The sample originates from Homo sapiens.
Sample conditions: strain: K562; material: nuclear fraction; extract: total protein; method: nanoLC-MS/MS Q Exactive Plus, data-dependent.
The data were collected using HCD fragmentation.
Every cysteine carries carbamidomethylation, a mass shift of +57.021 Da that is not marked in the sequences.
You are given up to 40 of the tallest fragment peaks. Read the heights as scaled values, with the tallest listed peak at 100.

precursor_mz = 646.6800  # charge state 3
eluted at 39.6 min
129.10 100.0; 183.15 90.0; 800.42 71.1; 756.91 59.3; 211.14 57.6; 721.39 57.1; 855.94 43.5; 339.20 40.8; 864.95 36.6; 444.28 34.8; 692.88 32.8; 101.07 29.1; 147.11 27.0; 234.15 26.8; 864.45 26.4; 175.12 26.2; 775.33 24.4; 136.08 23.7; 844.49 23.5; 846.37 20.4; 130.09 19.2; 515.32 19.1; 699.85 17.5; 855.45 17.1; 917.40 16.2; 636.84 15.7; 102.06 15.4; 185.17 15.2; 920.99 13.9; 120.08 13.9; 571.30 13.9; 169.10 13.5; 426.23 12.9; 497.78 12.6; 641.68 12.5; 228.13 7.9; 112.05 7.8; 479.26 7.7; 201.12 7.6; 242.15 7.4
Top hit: PLQSAGPSEQVNSKAPLSK (prob. 99%)
Theoretical neutral mass: 1937.0218 Da | From protein: YLP motif-containing protein 1 (YLPM1, P49750) | Protein positions: 688-706 | Protein's organism: Homo sapiens
Ions assigned:
y1-18 129.10
a2 183.15
y16^2+ 800.42
y15^2+ 756.91
b2 211.14
y14^2+ 721.39
y17-17^2+ 855.94
b3 339.20
y17^2+ isotope 864.95
y4 444.28
y13^2+ 692.88
Imm-Q 101.07
y1 147.11
y2 234.15
y17^2+ 864.45
y8 844.49
y1-17 130.09
y5 515.32
y17-18^2+ 855.45
Imm-E 102.06
y18^2+ 920.99
internal AP 169.10
b4 426.23
internal QV 228.13
b5-18 479.26
internal LS 201.12
internal LQ 242.15